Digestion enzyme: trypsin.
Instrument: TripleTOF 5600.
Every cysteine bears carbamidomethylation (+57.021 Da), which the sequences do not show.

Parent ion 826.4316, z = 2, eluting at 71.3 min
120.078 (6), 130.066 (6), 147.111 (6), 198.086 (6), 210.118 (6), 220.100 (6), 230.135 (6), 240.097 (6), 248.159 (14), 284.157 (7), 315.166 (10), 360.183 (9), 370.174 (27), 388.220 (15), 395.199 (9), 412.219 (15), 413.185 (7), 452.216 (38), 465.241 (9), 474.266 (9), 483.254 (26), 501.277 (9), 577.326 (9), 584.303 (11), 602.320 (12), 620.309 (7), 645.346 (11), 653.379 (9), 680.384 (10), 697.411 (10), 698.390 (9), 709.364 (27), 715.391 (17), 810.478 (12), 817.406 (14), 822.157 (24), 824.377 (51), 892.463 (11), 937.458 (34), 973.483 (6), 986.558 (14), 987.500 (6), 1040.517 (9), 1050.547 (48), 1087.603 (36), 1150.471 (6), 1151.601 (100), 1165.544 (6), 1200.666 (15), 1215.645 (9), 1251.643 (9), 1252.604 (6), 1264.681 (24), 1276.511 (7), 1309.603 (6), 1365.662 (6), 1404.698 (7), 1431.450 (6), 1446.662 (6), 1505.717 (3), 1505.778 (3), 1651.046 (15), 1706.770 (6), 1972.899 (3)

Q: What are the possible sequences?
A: ATNTLTLIDSGIGM(+15.99)TK - firm, 99%

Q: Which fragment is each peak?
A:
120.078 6 none
130.066 6 none
147.111 6 y(1)
198.086 6 none
210.118 6 none
220.100 6 none
230.135 6 none
240.097 6 none
248.159 14 y(2)
284.157 7 none
315.166 10 SGIG internal
360.183 9 none
370.174 27 b(4)-H2O
388.220 15 y(4)-CH4SO
395.199 9 y(3)
412.219 15 none
413.185 7 none
452.216 38 y(4)
465.241 9 none
474.266 9 none
483.254 26 b(5)-H2O
501.277 9 none
577.326 9 none
584.303 11 b(6)-H2O
602.320 12 b(6)
620.309 7 none
645.346 11 none
653.379 9 none
680.384 10 none
697.411 10 none
698.390 9 none
709.364 27 y(7)
715.391 17 b(7)
810.478 12 b(8)-H2O
817.406 14 none
822.157 24 none
824.377 51 y(8)
892.463 11 none
937.458 34 y(9)
973.483 6 none
986.558 14 none
987.500 6 none
1040.517 9 none
1050.547 48 y(10)
1087.603 36 y(11)-CH4SO
1150.471 6 none
1151.601 100 y(11)
1165.544 6 none
1200.666 15 b(12)
1215.645 9 none
1251.643 9 none
1252.604 6 none
1264.681 24 y(12)
1276.511 7 none
1309.603 6 none
1365.662 6 none
1404.698 7 b(14)
1431.450 6 none
1446.662 6 none
1505.717 3 none
1505.778 3 b(15)
1651.046 15 none
1706.770 6 none
1972.899 3 none

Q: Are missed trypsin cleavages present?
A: Count: 0.